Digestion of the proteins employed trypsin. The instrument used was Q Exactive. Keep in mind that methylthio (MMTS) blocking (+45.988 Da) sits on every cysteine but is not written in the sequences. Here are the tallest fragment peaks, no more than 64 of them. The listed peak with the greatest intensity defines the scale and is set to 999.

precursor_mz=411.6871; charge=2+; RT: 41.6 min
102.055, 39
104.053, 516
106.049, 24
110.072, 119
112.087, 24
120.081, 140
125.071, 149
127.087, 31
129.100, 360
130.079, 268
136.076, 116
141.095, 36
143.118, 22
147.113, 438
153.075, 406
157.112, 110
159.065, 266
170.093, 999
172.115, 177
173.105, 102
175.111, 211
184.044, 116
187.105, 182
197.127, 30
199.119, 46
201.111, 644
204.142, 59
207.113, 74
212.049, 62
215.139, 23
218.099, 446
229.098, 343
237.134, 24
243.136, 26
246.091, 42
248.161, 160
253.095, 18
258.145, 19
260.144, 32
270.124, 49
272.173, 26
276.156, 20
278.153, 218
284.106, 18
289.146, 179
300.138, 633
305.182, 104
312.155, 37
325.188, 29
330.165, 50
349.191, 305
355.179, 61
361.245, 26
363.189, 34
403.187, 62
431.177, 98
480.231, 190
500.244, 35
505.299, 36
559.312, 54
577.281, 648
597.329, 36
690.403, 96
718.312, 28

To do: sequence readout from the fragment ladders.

The 2+ precursor at m/z 411.6871 corresponds to a neutral mass of 821.360 Da.

Take water plus a proton (19.018) as the start and read the y series from the C-terminus:
y1 147.113: +128.095 = K
y2 278.153: +131.040 = M
y3 349.191: +71.038 = A
y4 480.231: +131.040 = M
y5 577.281: +97.050 = P
Subtract the last y ion from the whole peptide (MH+): 245.09 = a gap that fits M + N (order open)

That gives [gap 245.09]PMAMK; these steps do not settle the rest.

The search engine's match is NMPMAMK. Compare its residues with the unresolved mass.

The gap of 245.09 is NM, calculated 245.083.
Whole peptide: calculated 821.360 Da, measured 821.360.

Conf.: 98%
Identified fragments: [(147.113, "y(1)"), (278.153, "y(2)"), (349.191, "y(3)"), (480.231, "y(4)"), (577.281, "y(5)"), (289.146, "y(5)++"), (246.091, "b(2)"), (260.144, "y(2)-H2O"), (300.138, "int(PMA)"), (431.177, "int(MPMA)"), (104.053, "imm. M")]